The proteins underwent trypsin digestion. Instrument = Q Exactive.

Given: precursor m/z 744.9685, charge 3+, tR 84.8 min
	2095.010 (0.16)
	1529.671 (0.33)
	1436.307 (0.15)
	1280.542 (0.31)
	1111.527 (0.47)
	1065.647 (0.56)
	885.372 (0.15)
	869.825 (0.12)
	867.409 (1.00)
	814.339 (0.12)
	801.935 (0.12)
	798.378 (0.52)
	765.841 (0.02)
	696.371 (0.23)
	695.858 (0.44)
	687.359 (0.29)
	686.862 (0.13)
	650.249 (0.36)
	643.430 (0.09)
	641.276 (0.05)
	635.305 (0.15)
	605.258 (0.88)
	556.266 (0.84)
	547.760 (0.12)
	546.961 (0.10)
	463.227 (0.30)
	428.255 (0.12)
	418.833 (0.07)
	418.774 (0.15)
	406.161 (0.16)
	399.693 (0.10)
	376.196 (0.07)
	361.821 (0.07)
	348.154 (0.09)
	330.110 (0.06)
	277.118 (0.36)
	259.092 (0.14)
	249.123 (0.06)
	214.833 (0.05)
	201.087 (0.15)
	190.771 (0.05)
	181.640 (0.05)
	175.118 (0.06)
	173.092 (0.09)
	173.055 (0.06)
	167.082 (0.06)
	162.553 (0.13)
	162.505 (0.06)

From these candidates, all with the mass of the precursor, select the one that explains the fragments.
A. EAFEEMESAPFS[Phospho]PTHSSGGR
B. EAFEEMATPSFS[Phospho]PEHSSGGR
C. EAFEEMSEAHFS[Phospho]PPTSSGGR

A, peptide EAFEEMESAPFS[Phospho]PTHSSGGR. Matched b and y ions per candidate: 10 for A, 6 for B and 8 for C.

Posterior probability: 99%
Identified fragments:
867.409,y9-98
605.258,y11^2
556.266,y11-98^2
798.378,y8
1111.527,y11-98
277.118,int. FE
1529.671,y15-98
1280.542,y12
463.227,y5
406.161,int. FEE
201.087,b2
635.305,y13-98^2
259.092,int. EE
814.339,y15^2
399.693,y8^2
173.092,a2
348.154,b3
376.196,y4
175.118,y1
249.123,int. FE-28